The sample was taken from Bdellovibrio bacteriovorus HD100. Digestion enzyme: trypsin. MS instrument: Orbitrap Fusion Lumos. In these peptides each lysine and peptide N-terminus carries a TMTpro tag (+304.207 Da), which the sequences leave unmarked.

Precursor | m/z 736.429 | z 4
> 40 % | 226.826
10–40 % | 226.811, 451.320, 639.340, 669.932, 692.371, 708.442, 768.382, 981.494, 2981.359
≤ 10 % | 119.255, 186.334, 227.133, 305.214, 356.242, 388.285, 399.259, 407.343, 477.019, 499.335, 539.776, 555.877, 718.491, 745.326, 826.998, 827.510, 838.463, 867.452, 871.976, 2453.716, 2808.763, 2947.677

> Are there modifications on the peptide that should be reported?
None.

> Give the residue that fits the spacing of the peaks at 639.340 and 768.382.
The match is glutamate (E): gap 129.042, residue mass 129.043.

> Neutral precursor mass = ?
The expression (m/z − 1.00728) × 4 evaluates to 2941.687 Da.

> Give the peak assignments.
451.32 -> y1 +K, 499.34 -> y3^2+ +NK, 555.88 -> y4^2+ +L, 669.93 -> y6^2+ +DL, 827.00 -> y8^2+ +WQ, 639.34 -> b3 +GNY, 768.38 -> b4 +E, 867.45 -> b5 +V, 981.49 -> b6 +N, 305.21 -> cleaved tag

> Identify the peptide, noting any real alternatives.
1. GNYEVNPVLWQDLLNKK (confidence 99%)

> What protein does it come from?
Putative soluble lytic transglycosylase (mltE, Q6MNV6), residues 724 to 740.

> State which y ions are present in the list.
y1, y3, y4, y6 and y8.

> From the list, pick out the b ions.
b3, b4, b5 and b6.

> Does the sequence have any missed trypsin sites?
The sequence shows 1: after K16.